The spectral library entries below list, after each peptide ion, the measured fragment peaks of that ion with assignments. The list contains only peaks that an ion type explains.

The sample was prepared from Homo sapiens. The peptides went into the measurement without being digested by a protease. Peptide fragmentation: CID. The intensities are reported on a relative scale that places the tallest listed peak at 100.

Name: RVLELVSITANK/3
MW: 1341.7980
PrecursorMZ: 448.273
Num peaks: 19
306.197 10 b5^2+
308.176 11 y6-H2O^2+
317.181 37 y6^2+
332.192 36 y3
355.731 72 b6^2+
366.716 19 y7^2+
390.242 15 b7-H2O^2+
399.248 27 b7^2+
433.240 68 y4
455.789 8 b8^2+
498.305 14 b4
506.313 48 b9^2+
532.825 8 b10-H2O^2+
546.327 16 y5
611.387 78 b5
615.344 12 y6-H2O
633.356 100 y6
710.456 37 b6
779.480 16 b7-H2O
Confidence: 0.99